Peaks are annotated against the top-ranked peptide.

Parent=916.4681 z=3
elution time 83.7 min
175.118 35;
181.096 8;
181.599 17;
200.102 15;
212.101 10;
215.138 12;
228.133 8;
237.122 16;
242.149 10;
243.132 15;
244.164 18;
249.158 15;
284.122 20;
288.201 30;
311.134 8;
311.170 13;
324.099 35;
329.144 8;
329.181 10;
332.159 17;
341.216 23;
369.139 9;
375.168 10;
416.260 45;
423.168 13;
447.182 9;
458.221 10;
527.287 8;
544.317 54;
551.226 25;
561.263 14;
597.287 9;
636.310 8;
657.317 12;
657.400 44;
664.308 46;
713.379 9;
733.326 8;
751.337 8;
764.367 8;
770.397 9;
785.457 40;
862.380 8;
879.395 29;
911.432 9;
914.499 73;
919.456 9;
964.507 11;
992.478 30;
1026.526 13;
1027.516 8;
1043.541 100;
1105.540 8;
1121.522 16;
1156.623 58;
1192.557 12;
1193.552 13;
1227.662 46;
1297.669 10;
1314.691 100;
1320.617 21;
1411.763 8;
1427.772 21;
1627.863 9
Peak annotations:
y1 +R	175.118
y2 +I	288.201
y3 +Q	416.260
y4 +Q	544.317
y5 +L	657.400
y6 +Q	785.457
y7 +E	914.499
y8 +E	1043.541
y9 +L	1156.623
y10 +A	1227.662
y11 +S	1314.691
y12 +I	1427.772
b2 +YC(+57.02)	324.099
b3 +V	423.168
b4 +Q	551.226
b5 +L	664.308
b6 +S	751.337
b7 +Q	879.395
b8 +I	992.478
b9 +Q(+0.98)	1121.522
b10 +A	1192.557
b11 +Q	1320.617
y4-NH3	527.287
y11-NH3	1297.669
b6-H2O	733.326
a5	636.310
internal AQ	200.102
internal IQ(+0.98)-CO	215.138
internal VQ	228.133
internal QL	242.149
internal IQ(+0.98)	243.132
internal QLS-H2O	311.170
internal Q(+0.98)AQ	329.144
internal QLS	329.181
internal VQL	341.216
internal SQIQ(+0.98)	458.221
b10 13C	1193.552
Match: YC(+57.02)VQLSQIQ(+0.98)AQISALEEQLQQIR, 98%
Modified residues: carbamidomethylation on C2 and deamidation on Q9
Cleavages seen: 21 of 22
Source protein: Keratin, type I cytoskeletal 10 (KRT10, P13645)
Residues: 400-422
Taxon: Homo sapiens
Order not fixed by the main ion series: Y1-C2

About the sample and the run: The sample was taken from Mus musculus. The study asks how the Rac-GEF Tiam1 controls neutrophil adhesion, migration and effector responses. Proteins binding nucleotide-free GST-Rac1-G15A were pulled down from fMLP-stimulated wild type and Tiam1 knockout mouse neutrophils and identified by mass spectrometry. Recorded for this sample: material: neutrophils; treatment: fMLP; bait GST-Rac1-G15A; extract: GST-Rac1-G15A pull-down, high-pH reversed-phase fractions. The protein sample was treated with trypsin for digestion. Instrument: Orbitrap Fusion Lumos (fragmentation by HCD).